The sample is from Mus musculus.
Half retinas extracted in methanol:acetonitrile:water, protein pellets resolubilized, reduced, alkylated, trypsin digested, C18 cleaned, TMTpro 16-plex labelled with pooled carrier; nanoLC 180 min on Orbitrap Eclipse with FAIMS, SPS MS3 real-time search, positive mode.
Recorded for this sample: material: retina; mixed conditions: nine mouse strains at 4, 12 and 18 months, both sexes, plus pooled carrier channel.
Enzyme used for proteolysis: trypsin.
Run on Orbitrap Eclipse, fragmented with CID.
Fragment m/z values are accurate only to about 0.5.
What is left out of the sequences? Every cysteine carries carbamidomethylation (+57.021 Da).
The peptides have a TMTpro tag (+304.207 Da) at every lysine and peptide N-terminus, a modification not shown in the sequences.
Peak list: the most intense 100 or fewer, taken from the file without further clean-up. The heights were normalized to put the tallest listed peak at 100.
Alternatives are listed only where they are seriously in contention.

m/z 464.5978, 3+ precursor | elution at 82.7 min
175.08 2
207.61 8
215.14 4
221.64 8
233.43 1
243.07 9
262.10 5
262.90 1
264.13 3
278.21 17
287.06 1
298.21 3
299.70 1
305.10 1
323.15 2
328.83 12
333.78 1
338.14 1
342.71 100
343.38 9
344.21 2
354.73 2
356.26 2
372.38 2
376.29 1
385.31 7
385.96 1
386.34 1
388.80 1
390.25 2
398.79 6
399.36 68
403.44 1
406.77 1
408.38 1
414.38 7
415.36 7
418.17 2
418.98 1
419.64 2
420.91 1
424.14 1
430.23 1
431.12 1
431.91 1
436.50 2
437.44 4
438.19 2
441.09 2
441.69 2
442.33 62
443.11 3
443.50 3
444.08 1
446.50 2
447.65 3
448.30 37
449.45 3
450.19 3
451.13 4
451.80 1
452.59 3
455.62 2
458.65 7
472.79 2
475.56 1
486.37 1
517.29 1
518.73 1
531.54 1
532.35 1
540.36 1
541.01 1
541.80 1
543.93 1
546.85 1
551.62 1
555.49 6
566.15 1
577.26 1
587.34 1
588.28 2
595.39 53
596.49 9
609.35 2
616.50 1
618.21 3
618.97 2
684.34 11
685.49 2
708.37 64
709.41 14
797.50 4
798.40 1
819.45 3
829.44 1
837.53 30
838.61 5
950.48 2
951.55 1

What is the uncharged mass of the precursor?
(m/z − 1.00728) × 3 = 1390.772 Da.

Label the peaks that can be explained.
175.08 -> y1, 262.10 -> y2, 448.30 -> y3, 595.39 -> y4, 298.21 -> y4^2, 708.37 -> y5, 837.53 -> y6, 442.33 -> b1, 221.64 -> b1^2, 555.49 -> b2, 278.21 -> b2^2, 684.34 -> b3, 342.71 -> b3^2, 797.50 -> b4, 399.36 -> b4^2, 819.45 -> y6-H2O, 414.38 -> a1, 449.45 -> y3+i, 596.49 -> y4+i, 685.49 -> b3+i, 709.41 -> y5+i, 798.40 -> b4+i, 838.61 -> y6+i

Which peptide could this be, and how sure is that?
HLELFWSR
Confidence: high, 99%
Other contenders: -